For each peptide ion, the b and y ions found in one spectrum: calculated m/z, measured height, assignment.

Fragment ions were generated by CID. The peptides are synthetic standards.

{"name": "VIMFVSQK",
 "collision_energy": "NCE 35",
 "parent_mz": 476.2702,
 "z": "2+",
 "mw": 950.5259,
 "ms2": [
  {"mz": 147.113, "ab": 1, "annotation": "y1"},
  {"mz": 213.160, "ab": 26, "annotation": "b2"},
  {"mz": 231.140, "ab": 1, "annotation": "y4(2+)"},
  {"mz": 275.171, "ab": 1, "annotation": "y2"},
  {"mz": 304.674, "ab": 1, "annotation": "y5(2+)"},
  {"mz": 344.200, "ab": 6, "annotation": "b3"},
  {"mz": 362.203, "ab": 8, "annotation": "y3"},
  {"mz": 370.194, "ab": 7, "annotation": "y6(2+)"},
  {"mz": 426.736, "ab": 1, "annotation": "y7(2+)"},
  {"mz": 461.272, "ab": 6, "annotation": "y4"},
  {"mz": 491.269, "ab": 2, "annotation": "b4"},
  {"mz": 590.337, "ab": 6, "annotation": "b5"},
  {"mz": 608.340, "ab": 19, "annotation": "y5"},
  {"mz": 677.369, "ab": 1, "annotation": "b6"},
  {"mz": 739.381, "ab": 100, "annotation": "y6"},
  {"mz": 805.428, "ab": 2, "annotation": "b7"},
  {"mz": 852.465, "ab": 2, "annotation": "y7"}
]}

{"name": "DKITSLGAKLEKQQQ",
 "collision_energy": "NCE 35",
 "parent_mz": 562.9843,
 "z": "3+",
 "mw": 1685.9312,
 "ms2": [
  {"mz": 179.110, "ab": 1, "annotation": "b3(2+)"},
  {"mz": 244.129, "ab": 12, "annotation": "b2"},
  {"mz": 266.148, "ab": 1, "annotation": "y4(2+)"},
  {"mz": 273.150, "ab": 1, "annotation": "b5(2+)"},
  {"mz": 275.135, "ab": 1, "annotation": "y2"},
  {"mz": 357.213, "ab": 7, "annotation": "b3"},
  {"mz": 358.203, "ab": 1, "annotation": "b7(2+)"},
  {"mz": 387.211, "ab": 3, "annotation": "y6(2+)"},
  {"mz": 403.194, "ab": 2, "annotation": "y3"},
  {"mz": 451.259, "ab": 5, "annotation": "y7(2+)"},
  {"mz": 458.261, "ab": 2, "annotation": "b4"},
  {"mz": 514.311, "ab": 8, "annotation": "b10(2+)"},
  {"mz": 515.288, "ab": 7, "annotation": "y9(2+)"},
  {"mz": 531.289, "ab": 9, "annotation": "y4"},
  {"mz": 545.293, "ab": 20, "annotation": "b5"},
  {"mz": 571.830, "ab": 3, "annotation": "y10(2+)"},
  {"mz": 578.832, "ab": 3, "annotation": "b11(2+)"},
  {"mz": 615.346, "ab": 12, "annotation": "y11(2+)"},
  {"mz": 642.880, "ab": 4, "annotation": "b12(2+)"},
  {"mz": 658.377, "ab": 6, "annotation": "b6"},
  {"mz": 660.331, "ab": 10, "annotation": "y5"},
  {"mz": 665.870, "ab": 73, "annotation": "y12(2+)"},
  {"mz": 706.909, "ab": 7, "annotation": "b13(2+)"},
  {"mz": 715.398, "ab": 3, "annotation": "b7"},
  {"mz": 722.412, "ab": 100, "annotation": "y13(2+)"},
  {"mz": 770.938, "ab": 20, "annotation": "b14(2+)"},
  {"mz": 773.415, "ab": 11, "annotation": "y6"},
  {"mz": 786.436, "ab": 6, "annotation": "b8"},
  {"mz": 786.459, "ab": 6, "annotation": "y14(2+)"},
  {"mz": 901.510, "ab": 1, "annotation": "y7"},
  {"mz": 914.531, "ab": 2, "annotation": "b9"},
  {"mz": 972.547, "ab": 1, "annotation": "y8"},
  {"mz": 1027.615, "ab": 1, "annotation": "b10"},
  {"mz": 1029.569, "ab": 1, "annotation": "y9"},
  {"mz": 1142.653, "ab": 1, "annotation": "y10"},
  {"mz": 1156.657, "ab": 1, "annotation": "b11"},
  {"mz": 1284.752, "ab": 1, "annotation": "b12"}
]}

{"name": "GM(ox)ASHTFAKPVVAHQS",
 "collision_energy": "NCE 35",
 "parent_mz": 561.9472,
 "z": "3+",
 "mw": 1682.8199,
 "ms2": [
  {"mz": 186.087, "ab": 1, "annotation": "y3(2+)"},
  {"mz": 205.064, "ab": 5, "annotation": "b2"},
  {"mz": 234.108, "ab": 6, "annotation": "y2"},
  {"mz": 271.140, "ab": 1, "annotation": "y5(2+)"},
  {"mz": 276.101, "ab": 2, "annotation": "b3"},
  {"mz": 363.133, "ab": 1, "annotation": "b4"},
  {"mz": 369.201, "ab": 45, "annotation": "y7(2+)"},
  {"mz": 371.167, "ab": 5, "annotation": "y3"},
  {"mz": 410.176, "ab": 1, "annotation": "b8(2+)"},
  {"mz": 433.248, "ab": 7, "annotation": "y8(2+)"},
  {"mz": 442.204, "ab": 9, "annotation": "y4"},
  {"mz": 468.767, "ab": 4, "annotation": "y9(2+)"},
  {"mz": 474.224, "ab": 13, "annotation": "b9(2+)"},
  {"mz": 500.192, "ab": 6, "annotation": "b5"},
  {"mz": 522.750, "ab": 16, "annotation": "b10(2+)"},
  {"mz": 542.301, "ab": 9, "annotation": "y10(2+)"},
  {"mz": 572.284, "ab": 2, "annotation": "b11(2+)"},
  {"mz": 592.825, "ab": 6, "annotation": "y11(2+)"},
  {"mz": 601.240, "ab": 4, "annotation": "b6"},
  {"mz": 640.341, "ab": 10, "annotation": "y6"},
  {"mz": 657.337, "ab": 8, "annotation": "b13(2+)"},
  {"mz": 661.354, "ab": 12, "annotation": "y12(2+)"},
  {"mz": 704.870, "ab": 26, "annotation": "y13(2+)"},
  {"mz": 725.867, "ab": 100, "annotation": "b14(2+)"},
  {"mz": 737.394, "ab": 72, "annotation": "y7"},
  {"mz": 740.389, "ab": 74, "annotation": "y14(2+)"},
  {"mz": 748.308, "ab": 9, "annotation": "b7"},
  {"mz": 789.896, "ab": 1, "annotation": "b15(2+)"},
  {"mz": 819.345, "ab": 56, "annotation": "b8"},
  {"mz": 865.489, "ab": 2, "annotation": "y8"},
  {"mz": 936.526, "ab": 1, "annotation": "y9"},
  {"mz": 947.440, "ab": 31, "annotation": "b9"},
  {"mz": 1083.595, "ab": 1, "annotation": "y10"},
  {"mz": 1184.642, "ab": 1, "annotation": "y11"}
]}

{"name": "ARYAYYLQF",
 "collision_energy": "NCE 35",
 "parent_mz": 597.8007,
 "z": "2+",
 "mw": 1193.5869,
 "ms2": [
  {"mz": 228.146, "ab": 2, "annotation": "b2"},
  {"mz": 294.145, "ab": 14, "annotation": "y2"},
  {"mz": 313.158, "ab": 1, "annotation": "b5(2+)"},
  {"mz": 391.209, "ab": 1, "annotation": "b3"},
  {"mz": 394.690, "ab": 3, "annotation": "b6(2+)"},
  {"mz": 407.229, "ab": 10, "annotation": "y3"},
  {"mz": 451.232, "ab": 58, "annotation": "b7(2+)"},
  {"mz": 462.246, "ab": 7, "annotation": "b4"},
  {"mz": 515.261, "ab": 100, "annotation": "b8(2+)"},
  {"mz": 562.282, "ab": 1, "annotation": "y8(2+)"},
  {"mz": 570.292, "ab": 16, "annotation": "y4"},
  {"mz": 625.309, "ab": 24, "annotation": "b5"},
  {"mz": 733.356, "ab": 4, "annotation": "y5"},
  {"mz": 788.373, "ab": 35, "annotation": "b6"},
  {"mz": 804.393, "ab": 1, "annotation": "y6"},
  {"mz": 901.457, "ab": 42, "annotation": "b7"},
  {"mz": 967.456, "ab": 2, "annotation": "y7"},
  {"mz": 1029.515, "ab": 26, "annotation": "b8"}
]}

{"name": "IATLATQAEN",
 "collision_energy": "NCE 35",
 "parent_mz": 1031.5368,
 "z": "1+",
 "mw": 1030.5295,
 "ms2": [
  {"mz": 399.260, "ab": 2, "annotation": "b4"},
  {"mz": 461.199, "ab": 11, "annotation": "y4"},
  {"mz": 470.297, "ab": 15, "annotation": "b5"},
  {"mz": 562.247, "ab": 28, "annotation": "y5"},
  {"mz": 571.345, "ab": 13, "annotation": "b6"},
  {"mz": 633.284, "ab": 12, "annotation": "y6"},
  {"mz": 699.404, "ab": 73, "annotation": "b7"},
  {"mz": 746.368, "ab": 12, "annotation": "y7"},
  {"mz": 770.441, "ab": 95, "annotation": "b8"},
  {"mz": 847.416, "ab": 13, "annotation": "y8"},
  {"mz": 899.483, "ab": 100, "annotation": "b9"}
]}

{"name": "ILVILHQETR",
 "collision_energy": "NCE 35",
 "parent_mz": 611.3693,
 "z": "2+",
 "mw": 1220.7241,
 "ms2": [
  {"mz": 175.119, "ab": 2, "annotation": "y1"},
  {"mz": 227.175, "ab": 28, "annotation": "b2"},
  {"mz": 276.167, "ab": 32, "annotation": "y2"},
  {"mz": 326.244, "ab": 32, "annotation": "b3"},
  {"mz": 335.667, "ab": 8, "annotation": "y5(2+)"},
  {"mz": 345.239, "ab": 1, "annotation": "b6(2+)"},
  {"mz": 392.209, "ab": 10, "annotation": "y6(2+)"},
  {"mz": 405.209, "ab": 8, "annotation": "y3"},
  {"mz": 409.268, "ab": 1, "annotation": "b7(2+)"},
  {"mz": 439.328, "ab": 32, "annotation": "b4"},
  {"mz": 448.751, "ab": 27, "annotation": "y7(2+)"},
  {"mz": 498.285, "ab": 98, "annotation": "y8(2+)"},
  {"mz": 524.313, "ab": 6, "annotation": "b9(2+)"},
  {"mz": 533.268, "ab": 37, "annotation": "y4"},
  {"mz": 552.412, "ab": 12, "annotation": "b5"},
  {"mz": 554.827, "ab": 26, "annotation": "y9(2+)"},
  {"mz": 670.327, "ab": 100, "annotation": "y5"},
  {"mz": 689.471, "ab": 21, "annotation": "b6"},
  {"mz": 783.411, "ab": 76, "annotation": "y6"},
  {"mz": 817.529, "ab": 9, "annotation": "b7"},
  {"mz": 896.495, "ab": 56, "annotation": "y7"},
  {"mz": 946.572, "ab": 43, "annotation": "b8"},
  {"mz": 995.563, "ab": 28, "annotation": "y8"},
  {"mz": 1047.620, "ab": 9, "annotation": "b9"},
  {"mz": 1108.647, "ab": 1, "annotation": "y9"}
]}

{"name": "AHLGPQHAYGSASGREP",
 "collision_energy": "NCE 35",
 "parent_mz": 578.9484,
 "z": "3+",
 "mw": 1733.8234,
 "ms2": [
  {"mz": 190.108, "ab": 1, "annotation": "b4(2+)"},
  {"mz": 201.111, "ab": 1, "annotation": "y3(2+)"},
  {"mz": 209.103, "ab": 23, "annotation": "b2"},
  {"mz": 238.634, "ab": 1, "annotation": "b5(2+)"},
  {"mz": 245.113, "ab": 1, "annotation": "y2"},
  {"mz": 273.138, "ab": 1, "annotation": "y5(2+)"},
  {"mz": 322.187, "ab": 19, "annotation": "b3"},
  {"mz": 352.172, "ab": 1, "annotation": "y7(2+)"},
  {"mz": 371.193, "ab": 10, "annotation": "b7(2+)"},
  {"mz": 379.209, "ab": 4, "annotation": "b4"},
  {"mz": 380.683, "ab": 2, "annotation": "y8(2+)"},
  {"mz": 401.214, "ab": 1, "annotation": "y3"},
  {"mz": 406.712, "ab": 34, "annotation": "b8(2+)"},
  {"mz": 458.236, "ab": 9, "annotation": "y4"},
  {"mz": 462.215, "ab": 1, "annotation": "y9(2+)"},
  {"mz": 476.262, "ab": 2, "annotation": "b5"},
  {"mz": 488.243, "ab": 28, "annotation": "b9(2+)"},
  {"mz": 497.733, "ab": 6, "annotation": "y10(2+)"},
  {"mz": 516.754, "ab": 15, "annotation": "b10(2+)"},
  {"mz": 545.268, "ab": 20, "annotation": "y5"},
  {"mz": 560.270, "ab": 21, "annotation": "b11(2+)"},
  {"mz": 566.263, "ab": 5, "annotation": "y11(2+)"},
  {"mz": 595.789, "ab": 7, "annotation": "b12(2+)"},
  {"mz": 604.320, "ab": 8, "annotation": "b6"},
  {"mz": 616.305, "ab": 9, "annotation": "y6"},
  {"mz": 630.292, "ab": 4, "annotation": "y12(2+)"},
  {"mz": 639.305, "ab": 10, "annotation": "b13(2+)"},
  {"mz": 667.815, "ab": 1, "annotation": "b14(2+)"},
  {"mz": 678.818, "ab": 11, "annotation": "y13(2+)"},
  {"mz": 703.337, "ab": 10, "annotation": "y7"},
  {"mz": 707.329, "ab": 66, "annotation": "y14(2+)"},
  {"mz": 741.379, "ab": 3, "annotation": "b7"},
  {"mz": 745.866, "ab": 4, "annotation": "b15(2+)"},
  {"mz": 760.358, "ab": 24, "annotation": "y8"},
  {"mz": 763.871, "ab": 100, "annotation": "y15(2+)"},
  {"mz": 810.387, "ab": 8, "annotation": "b16(2+)"},
  {"mz": 812.416, "ab": 2, "annotation": "b8"},
  {"mz": 832.400, "ab": 1, "annotation": "y16(2+)"},
  {"mz": 923.422, "ab": 19, "annotation": "y9"},
  {"mz": 975.480, "ab": 1, "annotation": "b9"},
  {"mz": 994.459, "ab": 6, "annotation": "y10"},
  {"mz": 1032.501, "ab": 1, "annotation": "b10"},
  {"mz": 1119.533, "ab": 1, "annotation": "b11"},
  {"mz": 1131.518, "ab": 1, "annotation": "y11"},
  {"mz": 1259.576, "ab": 1, "annotation": "y12"}
]}

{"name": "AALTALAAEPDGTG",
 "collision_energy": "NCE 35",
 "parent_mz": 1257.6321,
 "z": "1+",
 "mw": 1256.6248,
 "ms2": [
  {"mz": 357.213, "ab": 1, "annotation": "b4"},
  {"mz": 428.250, "ab": 3, "annotation": "b5"},
  {"mz": 446.188, "ab": 6, "annotation": "y5"},
  {"mz": 541.334, "ab": 6, "annotation": "b6"},
  {"mz": 575.231, "ab": 6, "annotation": "y6"},
  {"mz": 612.372, "ab": 13, "annotation": "b7"},
  {"mz": 646.268, "ab": 5, "annotation": "y7"},
  {"mz": 683.409, "ab": 18, "annotation": "b8"},
  {"mz": 717.305, "ab": 7, "annotation": "y8"},
  {"mz": 812.451, "ab": 100, "annotation": "b9"},
  {"mz": 830.389, "ab": 6, "annotation": "y9"},
  {"mz": 901.426, "ab": 2, "annotation": "y10"},
  {"mz": 909.504, "ab": 2, "annotation": "b10"},
  {"mz": 1002.474, "ab": 2, "annotation": "y11"},
  {"mz": 1024.531, "ab": 2, "annotation": "b11"},
  {"mz": 1081.552, "ab": 6, "annotation": "b12"},
  {"mz": 1115.558, "ab": 2, "annotation": "y12"},
  {"mz": 1182.600, "ab": 40, "annotation": "b13"},
  {"mz": 1186.595, "ab": 1, "annotation": "y13"}
]}

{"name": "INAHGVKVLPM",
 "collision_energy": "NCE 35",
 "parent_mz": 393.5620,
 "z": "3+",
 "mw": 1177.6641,
 "ms2": [
  {"mz": 150.058, "ab": 4, "annotation": "y1"},
  {"mz": 218.619, "ab": 1, "annotation": "b4(2+)"},
  {"mz": 228.134, "ab": 6, "annotation": "b2"},
  {"mz": 247.111, "ab": 18, "annotation": "y2"},
  {"mz": 247.130, "ab": 18, "annotation": "b5(2+)"},
  {"mz": 294.183, "ab": 1, "annotation": "y5(2+)"},
  {"mz": 299.171, "ab": 1, "annotation": "b3"},
  {"mz": 343.717, "ab": 23, "annotation": "y6(2+)"},
  {"mz": 360.195, "ab": 1, "annotation": "y3"},
  {"mz": 360.711, "ab": 3, "annotation": "b7(2+)"},
  {"mz": 372.228, "ab": 16, "annotation": "y7(2+)"},
  {"mz": 410.245, "ab": 2, "annotation": "b8(2+)"},
  {"mz": 436.230, "ab": 2, "annotation": "b4"},
  {"mz": 440.757, "ab": 9, "annotation": "y8(2+)"},
  {"mz": 459.264, "ab": 6, "annotation": "y4"},
  {"mz": 466.787, "ab": 12, "annotation": "b9(2+)"},
  {"mz": 476.276, "ab": 37, "annotation": "y9(2+)"},
  {"mz": 493.252, "ab": 2, "annotation": "b5"},
  {"mz": 515.314, "ab": 23, "annotation": "b10(2+)"},
  {"mz": 533.297, "ab": 100, "annotation": "y10(2+)"},
  {"mz": 587.359, "ab": 1, "annotation": "y5"},
  {"mz": 592.320, "ab": 3, "annotation": "b6"},
  {"mz": 686.427, "ab": 1, "annotation": "y6"},
  {"mz": 720.415, "ab": 1, "annotation": "b7"},
  {"mz": 743.448, "ab": 2, "annotation": "y7"},
  {"mz": 819.484, "ab": 4, "annotation": "b8"},
  {"mz": 880.507, "ab": 1, "annotation": "y8"},
  {"mz": 932.568, "ab": 1, "annotation": "b9"}
]}

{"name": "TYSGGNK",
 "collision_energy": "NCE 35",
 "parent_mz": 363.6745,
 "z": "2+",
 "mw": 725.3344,
 "ms2": [
  {"mz": 147.113, "ab": 1, "annotation": "y1"},
  {"mz": 188.103, "ab": 1, "annotation": "y4(2+)"},
  {"mz": 231.619, "ab": 1, "annotation": "y5(2+)"},
  {"mz": 261.156, "ab": 1, "annotation": "y2"},
  {"mz": 265.118, "ab": 37, "annotation": "b2"},
  {"mz": 313.151, "ab": 1, "annotation": "y6(2+)"},
  {"mz": 318.177, "ab": 1, "annotation": "y3"},
  {"mz": 352.150, "ab": 2, "annotation": "b3"},
  {"mz": 375.199, "ab": 5, "annotation": "y4"},
  {"mz": 409.172, "ab": 1, "annotation": "b4"},
  {"mz": 462.231, "ab": 100, "annotation": "y5"},
  {"mz": 466.193, "ab": 1, "annotation": "b5"},
  {"mz": 580.236, "ab": 1, "annotation": "b6"},
  {"mz": 625.294, "ab": 2, "annotation": "y6"}
]}

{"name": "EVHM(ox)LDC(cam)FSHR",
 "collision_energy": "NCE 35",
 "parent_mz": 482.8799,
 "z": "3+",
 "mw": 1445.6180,
 "ms2": [
  {"mz": 156.593, "ab": 3, "annotation": "y2(2+)"},
  {"mz": 175.119, "ab": 11, "annotation": "y1"},
  {"mz": 200.109, "ab": 5, "annotation": "y3(2+)"},
  {"mz": 229.118, "ab": 6, "annotation": "b2"},
  {"mz": 257.110, "ab": 5, "annotation": "b4(2+)"},
  {"mz": 273.643, "ab": 11, "annotation": "y4(2+)"},
  {"mz": 312.178, "ab": 11, "annotation": "y2"},
  {"mz": 353.658, "ab": 100, "annotation": "y5(2+)"},
  {"mz": 366.177, "ab": 7, "annotation": "b3"},
  {"mz": 371.165, "ab": 17, "annotation": "b6(2+)"},
  {"mz": 399.210, "ab": 54, "annotation": "y3"},
  {"mz": 411.172, "ab": 12, "annotation": "y6(2+)"},
  {"mz": 451.181, "ab": 16, "annotation": "b7(2+)"},
  {"mz": 467.714, "ab": 16, "annotation": "y7(2+)"},
  {"mz": 513.213, "ab": 4, "annotation": "b4"},
  {"mz": 524.715, "ab": 5, "annotation": "b8(2+)"},
  {"mz": 541.231, "ab": 35, "annotation": "y8(2+)"},
  {"mz": 546.278, "ab": 29, "annotation": "y4"},
  {"mz": 568.231, "ab": 6, "annotation": "b9(2+)"},
  {"mz": 609.761, "ab": 89, "annotation": "y9(2+)"},
  {"mz": 626.297, "ab": 3, "annotation": "b5"},
  {"mz": 636.760, "ab": 3, "annotation": "b10(2+)"},
  {"mz": 659.295, "ab": 8, "annotation": "y10(2+)"},
  {"mz": 706.309, "ab": 11, "annotation": "y5"},
  {"mz": 741.324, "ab": 12, "annotation": "b6"},
  {"mz": 821.336, "ab": 2, "annotation": "y6"},
  {"mz": 901.354, "ab": 3, "annotation": "b7"},
  {"mz": 1048.423, "ab": 1, "annotation": "b8"},
  {"mz": 1081.455, "ab": 1, "annotation": "y8"},
  {"mz": 1135.455, "ab": 1, "annotation": "b9"}
]}

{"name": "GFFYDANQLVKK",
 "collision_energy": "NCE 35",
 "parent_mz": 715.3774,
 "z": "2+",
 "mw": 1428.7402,
 "ms2": [
  {"mz": 205.097, "ab": 2, "annotation": "b2"},
  {"mz": 275.208, "ab": 19, "annotation": "y2"},
  {"mz": 352.166, "ab": 25, "annotation": "b3"},
  {"mz": 365.235, "ab": 1, "annotation": "y6(2+)"},
  {"mz": 374.276, "ab": 11, "annotation": "y3"},
  {"mz": 400.753, "ab": 6, "annotation": "y7(2+)"},
  {"mz": 458.267, "ab": 7, "annotation": "y8(2+)"},
  {"mz": 487.360, "ab": 18, "annotation": "y4"},
  {"mz": 515.229, "ab": 3, "annotation": "b4"},
  {"mz": 539.798, "ab": 54, "annotation": "y9(2+)"},
  {"mz": 615.419, "ab": 10, "annotation": "y5"},
  {"mz": 630.256, "ab": 9, "annotation": "b5"},
  {"mz": 642.325, "ab": 2, "annotation": "b11(2+)"},
  {"mz": 686.867, "ab": 8, "annotation": "y11(2+)"},
  {"mz": 701.293, "ab": 4, "annotation": "b6"},
  {"mz": 729.462, "ab": 25, "annotation": "y6"},
  {"mz": 800.499, "ab": 71, "annotation": "y7"},
  {"mz": 815.336, "ab": 2, "annotation": "b7"},
  {"mz": 915.526, "ab": 100, "annotation": "y8"},
  {"mz": 943.394, "ab": 5, "annotation": "b8"},
  {"mz": 1056.479, "ab": 8, "annotation": "b9"},
  {"mz": 1078.589, "ab": 72, "annotation": "y9"},
  {"mz": 1155.547, "ab": 17, "annotation": "b10"},
  {"mz": 1225.658, "ab": 19, "annotation": "y10"},
  {"mz": 1283.642, "ab": 3, "annotation": "b11"},
  {"mz": 1372.726, "ab": 1, "annotation": "y11"}
]}